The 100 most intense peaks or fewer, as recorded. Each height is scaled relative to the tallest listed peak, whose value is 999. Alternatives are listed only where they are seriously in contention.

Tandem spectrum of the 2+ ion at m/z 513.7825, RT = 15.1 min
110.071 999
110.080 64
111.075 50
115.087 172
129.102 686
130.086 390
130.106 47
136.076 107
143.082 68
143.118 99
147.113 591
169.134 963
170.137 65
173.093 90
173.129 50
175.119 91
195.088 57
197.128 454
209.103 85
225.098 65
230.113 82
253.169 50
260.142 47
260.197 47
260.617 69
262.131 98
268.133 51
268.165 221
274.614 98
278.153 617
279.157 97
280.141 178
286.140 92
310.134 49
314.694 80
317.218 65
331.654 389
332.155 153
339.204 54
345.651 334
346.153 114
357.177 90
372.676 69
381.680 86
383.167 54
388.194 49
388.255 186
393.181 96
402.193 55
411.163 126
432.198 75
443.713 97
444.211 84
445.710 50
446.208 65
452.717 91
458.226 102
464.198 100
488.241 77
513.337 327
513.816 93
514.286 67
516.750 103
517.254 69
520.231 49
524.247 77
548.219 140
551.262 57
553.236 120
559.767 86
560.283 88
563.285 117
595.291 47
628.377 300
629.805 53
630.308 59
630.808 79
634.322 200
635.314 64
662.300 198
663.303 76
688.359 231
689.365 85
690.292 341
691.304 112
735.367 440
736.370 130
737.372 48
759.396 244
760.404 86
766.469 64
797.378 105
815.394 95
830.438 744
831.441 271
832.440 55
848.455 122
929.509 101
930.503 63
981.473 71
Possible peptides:
#1 PVAAGAGDAGLK	99%
Theoretical neutral mass: 1025.5506 Da; Precursor error: -0.1 ppm; Bonds covered: 8 of 11; Cleavage: one end was not made by the enzyme; Order not shown by the fragments: G5-D8
Identified fragments: y1-H2O (129.102) | y1-NH3 (130.086) | y1-H2O iso1 (130.106) | y1 (147.113) | a2 (169.134) | a2 iso1 (170.137) | b2 (197.128) | y2 (260.197) | b3 (268.165) | y3 (317.218) | b4 (339.204) | int DAGL (357.177) | y4 (388.255) | y8 (688.359) | y8 iso1 (689.365) | y9 (759.396) | y9 iso1 (760.404) | y10 (830.438) | y10 iso1 (831.441) | y10 iso2 (832.440) | y11 (929.509)

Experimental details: Sample from Mus musculus. Recorded for this sample: strain: C2C12A2 myoblast subclone; material: small extracellular vesicles (exosomes) from culture supernatant; extract: ultracentrifugation exosome pellet, SDS-PAGE in-gel trypsin digest. Digestion was done with trypsin. MS2 spectra: HCD, acquired on Orbitrap Exploris 240.